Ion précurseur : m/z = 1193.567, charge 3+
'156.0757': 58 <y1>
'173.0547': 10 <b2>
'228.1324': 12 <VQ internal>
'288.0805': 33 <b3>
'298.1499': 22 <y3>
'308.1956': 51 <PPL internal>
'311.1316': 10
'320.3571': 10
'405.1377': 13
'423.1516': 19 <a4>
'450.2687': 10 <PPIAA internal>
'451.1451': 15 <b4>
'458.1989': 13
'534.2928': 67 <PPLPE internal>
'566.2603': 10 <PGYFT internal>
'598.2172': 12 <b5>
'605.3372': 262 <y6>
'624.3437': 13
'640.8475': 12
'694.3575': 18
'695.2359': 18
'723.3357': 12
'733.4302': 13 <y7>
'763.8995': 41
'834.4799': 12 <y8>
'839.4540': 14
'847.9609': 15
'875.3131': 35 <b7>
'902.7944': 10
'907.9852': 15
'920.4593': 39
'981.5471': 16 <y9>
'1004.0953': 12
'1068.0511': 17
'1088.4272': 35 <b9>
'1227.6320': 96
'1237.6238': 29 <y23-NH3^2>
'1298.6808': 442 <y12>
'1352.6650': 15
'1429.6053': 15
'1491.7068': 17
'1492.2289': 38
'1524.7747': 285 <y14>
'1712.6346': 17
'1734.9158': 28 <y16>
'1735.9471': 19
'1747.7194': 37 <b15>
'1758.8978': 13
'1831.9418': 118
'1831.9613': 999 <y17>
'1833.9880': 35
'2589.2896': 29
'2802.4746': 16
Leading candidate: GDDYFNYNVQQTSTNPPLPEPGYFTKPPIAAH [high]
Theoretical neutral mass: 3577.6790 Da; Bond coverage: 16 of 31; Neutral mass: 3577.679 Da

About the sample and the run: The sample originates from Homo sapiens. Sample conditions: strain: HCT116; material: cells; treatment: doxorubicin and biotin; dose: doxorubicin 1 µM; biotin 50 µM; time: 24 h; medium: McCoy's 5A with dialyzed FBS; extract: streptavidin enrichment of biotinylated proteins. The digest was prepared with trypsin. Tandem mass spectra were obtained on Q Exactive. Processing: isotope clusters collapsed and converted to charge 1; other peaks left as measured.